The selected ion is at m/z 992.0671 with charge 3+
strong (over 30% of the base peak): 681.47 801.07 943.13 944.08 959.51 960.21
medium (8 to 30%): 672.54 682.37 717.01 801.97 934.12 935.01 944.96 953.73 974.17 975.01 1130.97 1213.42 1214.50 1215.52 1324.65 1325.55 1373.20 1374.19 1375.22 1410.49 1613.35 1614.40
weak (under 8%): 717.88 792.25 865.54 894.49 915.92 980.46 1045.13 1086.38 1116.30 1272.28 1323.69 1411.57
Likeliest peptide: TQSDDS(+79.97)GDDDEEPAAPADNSELHHTLK, fair or TQS(+79.97)DDSGDDDEEPAAPADNSELHHTLK, speculative
Protein: Oxysterol-binding protein 2 (Osbp2, Q5QNQ6)
Protein positions: 279-305
Neutral mass: 2973.179 Da
Explained peaks (first sequence): 681.47 [y12^2+] | 717.01 [y13^2+] | 801.07 [y15^2+] | 865.54 [y16^2+] | 915.92 [y25^3+] | 959.51 [p-H3PO4^3+] | 1045.13 [y19^2+] | 1116.30 [b10] | 1130.97 [y21^2+] | 1214.50 [y22^2+] | 1272.28 [y23^2+] | 1373.20 [y25^2+] | 1374.19 [b12] | 1375.22 [b12 iso1] | 1613.35 [b15] | 1614.40 [b15 iso1]

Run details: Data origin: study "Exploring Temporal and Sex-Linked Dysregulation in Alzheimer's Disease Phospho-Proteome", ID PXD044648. The biological material was derived from Mus musculus. Global hippocampal phosphoproteome profiling of the 5XFAD familial Alzheimer's disease mouse model versus wild-type mice across three ages (three, six and nine months) with equal numbers of males and females. These runs belong to the nine-month time point. Peptides were produced with trypsin as the protease. Instrument = LTQ Orbitrap Elite; fragmentation = CID. Fragment masses are of low resolution, good to about 0.5 m/z.